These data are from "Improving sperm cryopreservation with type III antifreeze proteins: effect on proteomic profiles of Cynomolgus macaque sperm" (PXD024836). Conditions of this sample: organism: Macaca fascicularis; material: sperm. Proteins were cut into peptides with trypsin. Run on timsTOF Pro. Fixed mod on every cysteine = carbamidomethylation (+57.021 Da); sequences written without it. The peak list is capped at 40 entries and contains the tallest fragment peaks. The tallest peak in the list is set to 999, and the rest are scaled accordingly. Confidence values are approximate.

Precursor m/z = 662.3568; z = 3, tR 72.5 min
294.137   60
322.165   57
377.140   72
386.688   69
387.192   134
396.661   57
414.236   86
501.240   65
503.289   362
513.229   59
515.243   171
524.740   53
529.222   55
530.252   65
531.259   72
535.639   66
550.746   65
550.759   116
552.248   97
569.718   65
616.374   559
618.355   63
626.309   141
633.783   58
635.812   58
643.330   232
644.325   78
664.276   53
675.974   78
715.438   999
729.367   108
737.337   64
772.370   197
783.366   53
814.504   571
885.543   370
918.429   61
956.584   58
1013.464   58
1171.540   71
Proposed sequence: [+43.0058]-TQKEIEQEAAVVLSQLR
P(correct): 55%
Other candidates: TQK[+43.0058]EIEQEAAVVLSQLR (prob. 30%); something unlisted (prob. 15%)
Ions assigned for the leading candidate: 322.17 -> b5++, 386.69 -> b6++, 503.29 -> y4, 513.23 -> b4-NH3, 515.24 -> b8++, 530.25 -> b4, 550.76 -> b9++, 616.37 -> y5, 626.31 -> b5-NH3, 635.81 -> b11++, 643.33 -> b5, 715.44 -> y6, 772.37 -> b6, 814.50 -> y7, 885.54 -> y8, 956.58 -> y9, 1171.54 -> b10